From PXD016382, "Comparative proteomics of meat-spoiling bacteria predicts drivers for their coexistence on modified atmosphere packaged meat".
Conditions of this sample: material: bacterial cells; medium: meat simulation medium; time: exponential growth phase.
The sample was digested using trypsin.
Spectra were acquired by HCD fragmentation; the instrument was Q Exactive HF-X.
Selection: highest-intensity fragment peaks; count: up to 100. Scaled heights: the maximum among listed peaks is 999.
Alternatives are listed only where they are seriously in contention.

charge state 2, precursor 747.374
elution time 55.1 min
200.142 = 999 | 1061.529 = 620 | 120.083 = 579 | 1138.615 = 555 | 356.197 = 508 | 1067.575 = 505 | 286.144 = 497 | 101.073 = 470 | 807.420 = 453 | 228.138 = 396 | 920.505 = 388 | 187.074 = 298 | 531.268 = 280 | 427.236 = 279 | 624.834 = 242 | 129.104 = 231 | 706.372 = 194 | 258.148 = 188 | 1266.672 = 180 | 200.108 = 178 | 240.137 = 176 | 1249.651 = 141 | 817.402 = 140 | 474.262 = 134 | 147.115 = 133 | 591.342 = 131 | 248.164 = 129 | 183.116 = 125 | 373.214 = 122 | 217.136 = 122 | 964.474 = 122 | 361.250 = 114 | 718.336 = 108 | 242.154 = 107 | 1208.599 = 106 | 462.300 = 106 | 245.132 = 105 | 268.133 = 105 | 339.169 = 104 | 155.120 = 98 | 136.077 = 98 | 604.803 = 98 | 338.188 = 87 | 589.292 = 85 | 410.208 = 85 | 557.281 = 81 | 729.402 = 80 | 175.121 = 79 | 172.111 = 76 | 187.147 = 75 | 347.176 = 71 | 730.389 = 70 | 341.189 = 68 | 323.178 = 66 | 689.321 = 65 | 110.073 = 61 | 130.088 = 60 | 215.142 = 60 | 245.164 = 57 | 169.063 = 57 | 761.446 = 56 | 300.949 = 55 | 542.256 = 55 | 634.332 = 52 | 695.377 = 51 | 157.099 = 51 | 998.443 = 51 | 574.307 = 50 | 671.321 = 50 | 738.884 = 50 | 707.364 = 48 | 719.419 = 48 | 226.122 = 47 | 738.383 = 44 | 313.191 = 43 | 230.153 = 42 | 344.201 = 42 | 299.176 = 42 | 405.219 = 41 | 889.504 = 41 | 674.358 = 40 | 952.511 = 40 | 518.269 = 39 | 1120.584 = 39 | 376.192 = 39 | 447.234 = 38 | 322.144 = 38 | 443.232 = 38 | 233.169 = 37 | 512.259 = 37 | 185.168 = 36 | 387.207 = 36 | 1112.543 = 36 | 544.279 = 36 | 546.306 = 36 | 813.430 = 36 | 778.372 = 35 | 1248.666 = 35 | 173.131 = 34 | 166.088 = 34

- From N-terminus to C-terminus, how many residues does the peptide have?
  It has 13 residues.

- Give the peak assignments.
  1061.529 is y9 | 120.083 is imm F | 286.144 is b3 | 187.074 is b2 | 531.268 is y9^2+ | 129.104 is y1-18 | 258.148 is a3 | 817.402 is y7 | 474.262 is y4 | 147.115 is y1 | 373.214 is y3 | 964.474 is y8 | 718.336 is y6 | 1208.599 is y10 | 268.133 is b3-18 | 604.803 is y10^2+ | 589.292 is y5 | 689.321 is internal-PFVEDT | 130.088 is y1-17 | 169.063 is b2-18 | 344.201 is internal-VFP | 376.192 is internal-FVE | 512.259 is b5-18

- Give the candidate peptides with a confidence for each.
  1. EGVFPFVEDTPEK 99%
Further peaks fit a co-eluting peptide: NLQAFLTDETLTK [z=2] - 228.138 is b2 | 248.164 is y2 | 356.197 is b3 | 361.250 is y3 | 427.236 is b4 | 462.300 is y4 | 574.307 is b5 | 591.342 is y5 | 706.372 is y6 | 807.420 is y7 | 920.505 is y8 | 1067.575 is y9 | 1138.615 is y10 | 1266.672 is y11